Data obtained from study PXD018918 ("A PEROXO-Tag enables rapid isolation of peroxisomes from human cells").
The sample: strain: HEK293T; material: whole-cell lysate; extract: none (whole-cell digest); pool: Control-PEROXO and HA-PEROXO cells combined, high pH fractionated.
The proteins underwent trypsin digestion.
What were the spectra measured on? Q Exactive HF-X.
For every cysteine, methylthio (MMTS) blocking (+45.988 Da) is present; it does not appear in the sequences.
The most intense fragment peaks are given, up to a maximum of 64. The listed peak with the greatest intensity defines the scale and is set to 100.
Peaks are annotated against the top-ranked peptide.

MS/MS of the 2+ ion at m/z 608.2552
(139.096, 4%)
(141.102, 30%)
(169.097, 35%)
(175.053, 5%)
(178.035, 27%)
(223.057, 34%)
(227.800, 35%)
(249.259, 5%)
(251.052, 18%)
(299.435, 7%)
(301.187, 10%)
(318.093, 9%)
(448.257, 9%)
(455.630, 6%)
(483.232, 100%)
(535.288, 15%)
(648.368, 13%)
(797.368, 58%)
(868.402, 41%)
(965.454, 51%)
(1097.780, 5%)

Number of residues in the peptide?
11 amino acid residues.

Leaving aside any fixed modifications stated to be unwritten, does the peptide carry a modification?
No, none to report.

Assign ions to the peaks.
301.19: y3; 448.26: y4; 535.29: y5; 648.37: y6; 797.37: y7; 868.40: y8; 965.45: y9; 483.23: y9 2+; 251.05: b2; 223.06: a2; 141.10: internal PA-CO; 169.10: internal PA; 318.09: internal PAC

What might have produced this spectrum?
CTPACISFGPK
Confidence in the match: 99%
Other possibilities: nothing close

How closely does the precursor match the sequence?
From the calculated m/z, 608.2551, an error of +0.2 ppm follows.